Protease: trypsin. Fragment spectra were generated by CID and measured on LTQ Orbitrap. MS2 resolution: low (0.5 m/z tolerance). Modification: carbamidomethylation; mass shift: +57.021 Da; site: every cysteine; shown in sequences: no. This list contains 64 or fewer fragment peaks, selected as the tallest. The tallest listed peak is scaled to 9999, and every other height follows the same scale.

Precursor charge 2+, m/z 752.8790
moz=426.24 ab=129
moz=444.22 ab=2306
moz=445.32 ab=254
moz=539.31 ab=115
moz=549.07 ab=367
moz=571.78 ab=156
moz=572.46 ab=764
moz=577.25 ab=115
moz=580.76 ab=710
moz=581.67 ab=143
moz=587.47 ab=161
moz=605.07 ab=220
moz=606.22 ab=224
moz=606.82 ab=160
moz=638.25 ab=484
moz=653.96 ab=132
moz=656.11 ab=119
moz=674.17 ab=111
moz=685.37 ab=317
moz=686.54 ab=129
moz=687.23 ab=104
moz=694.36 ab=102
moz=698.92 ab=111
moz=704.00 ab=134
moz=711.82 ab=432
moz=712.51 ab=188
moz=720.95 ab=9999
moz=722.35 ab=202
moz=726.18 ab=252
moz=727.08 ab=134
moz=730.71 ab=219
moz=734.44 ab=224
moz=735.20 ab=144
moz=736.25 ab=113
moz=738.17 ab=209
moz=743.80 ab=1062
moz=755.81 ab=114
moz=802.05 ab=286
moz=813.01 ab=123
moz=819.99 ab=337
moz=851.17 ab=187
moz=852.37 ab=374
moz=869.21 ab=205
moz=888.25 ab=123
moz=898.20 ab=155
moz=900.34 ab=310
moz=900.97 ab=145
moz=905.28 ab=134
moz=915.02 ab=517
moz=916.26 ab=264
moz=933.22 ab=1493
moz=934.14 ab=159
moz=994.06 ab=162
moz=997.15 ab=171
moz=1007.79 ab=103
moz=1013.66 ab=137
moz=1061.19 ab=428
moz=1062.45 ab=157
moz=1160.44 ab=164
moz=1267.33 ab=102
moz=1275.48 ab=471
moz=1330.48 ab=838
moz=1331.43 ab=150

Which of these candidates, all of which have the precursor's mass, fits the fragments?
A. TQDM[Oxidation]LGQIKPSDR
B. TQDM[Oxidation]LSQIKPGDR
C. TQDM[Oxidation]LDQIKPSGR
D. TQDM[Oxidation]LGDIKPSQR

Choice B, TQDM[Oxidation]LSQIKPGDR.

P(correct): 99%
Peak identities:
m/z 444.22: y4
m/z 445.32: y4 13C
m/z 580.76: y10(2+)
m/z 605.07: b5
m/z 638.25: y11(2+)
m/z 685.37: y6
m/z 686.54: y6 13C
m/z 743.80: precursor-18(2+)
m/z 900.34: y8
m/z 933.22: b8
m/z 934.14: b8 13C
m/z 1275.48: y11
m/z 1330.48: b12
m/z 1331.43: b12 13C